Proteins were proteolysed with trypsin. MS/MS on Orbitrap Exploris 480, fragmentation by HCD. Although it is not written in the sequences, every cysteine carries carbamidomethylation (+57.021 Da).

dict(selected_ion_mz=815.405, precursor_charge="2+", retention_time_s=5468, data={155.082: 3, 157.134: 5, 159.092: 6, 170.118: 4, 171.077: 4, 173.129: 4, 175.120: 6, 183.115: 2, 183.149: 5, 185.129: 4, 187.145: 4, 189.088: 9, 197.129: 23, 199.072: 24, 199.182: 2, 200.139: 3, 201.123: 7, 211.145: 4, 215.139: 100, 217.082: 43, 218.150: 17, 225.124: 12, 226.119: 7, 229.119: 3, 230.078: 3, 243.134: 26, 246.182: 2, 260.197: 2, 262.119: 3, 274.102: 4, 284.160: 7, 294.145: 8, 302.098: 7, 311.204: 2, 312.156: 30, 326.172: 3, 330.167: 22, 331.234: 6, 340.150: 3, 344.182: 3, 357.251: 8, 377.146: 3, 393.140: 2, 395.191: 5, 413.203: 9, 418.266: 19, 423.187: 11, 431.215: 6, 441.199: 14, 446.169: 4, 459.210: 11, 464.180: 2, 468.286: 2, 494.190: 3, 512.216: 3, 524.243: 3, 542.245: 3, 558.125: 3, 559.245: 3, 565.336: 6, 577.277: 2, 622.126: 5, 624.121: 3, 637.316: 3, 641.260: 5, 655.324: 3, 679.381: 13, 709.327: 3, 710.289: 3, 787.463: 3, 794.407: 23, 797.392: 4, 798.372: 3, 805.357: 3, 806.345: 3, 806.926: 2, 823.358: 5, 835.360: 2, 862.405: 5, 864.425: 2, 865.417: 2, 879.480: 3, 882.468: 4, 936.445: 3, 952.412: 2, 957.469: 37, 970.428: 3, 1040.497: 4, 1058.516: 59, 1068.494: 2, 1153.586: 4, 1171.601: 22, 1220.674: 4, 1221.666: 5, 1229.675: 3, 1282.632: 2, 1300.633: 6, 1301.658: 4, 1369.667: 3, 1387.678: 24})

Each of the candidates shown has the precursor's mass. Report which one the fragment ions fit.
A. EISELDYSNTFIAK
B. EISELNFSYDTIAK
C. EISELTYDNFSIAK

EISELTYDNFSIAK, labeled C. In terms of matched b and y ions, the counts are 9 for A, 10 for B and 14 for C.

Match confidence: very high
Peak annotations:
internal IA-CO: 157.13
internal IA: 185.13
internal SE-CO: 189.09
internal SE-H2O: 199.07
y2-H2O: 200.14
y2-NH3: 201.12
a2: 215.14
internal SE: 217.08
y2: 218.15
b2-H2O: 225.12
internal DN: 230.08
b2: 243.13
internal NF: 262.12
b3-H2O: 312.16
internal ELT-H2O: 326.17
b3: 330.17
y3: 331.23
internal ELT: 344.18
internal DNF: 377.15
internal YDN: 393.14
y4: 418.27
a4: 431.22
b4-H2O: 441.20
b4: 459.21
internal DNFS: 464.18
internal TYDN: 494.19
y5: 565.34
b6-H2O: 655.32
y6: 679.38
y7: 794.41
y8: 957.47
y9-H2O: 1040.50
y9: 1058.52
y10-H2O: 1153.59
y10: 1171.60
y11-H2O: 1282.63
y11: 1300.63
y12-H2O: 1369.67
y12: 1387.68